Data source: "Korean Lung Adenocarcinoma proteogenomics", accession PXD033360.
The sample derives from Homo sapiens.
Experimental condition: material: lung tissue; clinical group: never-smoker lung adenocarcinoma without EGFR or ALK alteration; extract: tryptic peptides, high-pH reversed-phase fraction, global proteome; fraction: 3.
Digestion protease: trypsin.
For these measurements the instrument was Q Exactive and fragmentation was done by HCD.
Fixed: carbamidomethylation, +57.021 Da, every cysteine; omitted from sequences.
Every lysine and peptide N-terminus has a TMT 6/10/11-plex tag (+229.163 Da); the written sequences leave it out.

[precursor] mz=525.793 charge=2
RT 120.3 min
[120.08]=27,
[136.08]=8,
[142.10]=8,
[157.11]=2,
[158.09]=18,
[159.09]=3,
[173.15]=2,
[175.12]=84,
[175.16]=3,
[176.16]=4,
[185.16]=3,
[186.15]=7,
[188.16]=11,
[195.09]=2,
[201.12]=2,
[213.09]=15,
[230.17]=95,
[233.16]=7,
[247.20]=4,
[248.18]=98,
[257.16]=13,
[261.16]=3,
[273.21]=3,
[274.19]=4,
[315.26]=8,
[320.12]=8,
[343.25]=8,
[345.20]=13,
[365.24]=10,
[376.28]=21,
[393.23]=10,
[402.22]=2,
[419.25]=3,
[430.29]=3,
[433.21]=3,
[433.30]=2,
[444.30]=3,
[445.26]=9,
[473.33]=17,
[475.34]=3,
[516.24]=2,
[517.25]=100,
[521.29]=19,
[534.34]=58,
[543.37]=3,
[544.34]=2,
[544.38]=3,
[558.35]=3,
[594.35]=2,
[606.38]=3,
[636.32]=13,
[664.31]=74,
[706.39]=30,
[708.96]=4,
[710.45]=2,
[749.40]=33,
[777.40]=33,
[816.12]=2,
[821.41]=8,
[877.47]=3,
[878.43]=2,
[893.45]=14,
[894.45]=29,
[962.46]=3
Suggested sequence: DGDFLVR 0.99
Modified residues: only the fixed ones
Calculated mass: 1049.5708 Da
Share of listed intensity explained: 62%
Bond coverage: 6 of 6
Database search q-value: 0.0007
Measured neutral mass: 1049.571 Da
Stretches of unproven order: none
Matched peaks:
imm(F): 120.08
y1-H2O: 157.11
y1-NH3: 158.09
y1: 175.12
tag ion: 230.17
internal-FL-CO: 233.16
y2-NH3: 257.16
internal-FL: 261.16
y2: 274.19
internal-GDF: 320.12
b1: 345.20
b2: 402.22
internal-GDFL: 433.21
b3: 517.25
y4: 534.34
a4: 636.32
b4: 664.31
y6: 706.39
a5: 749.40
b5: 777.40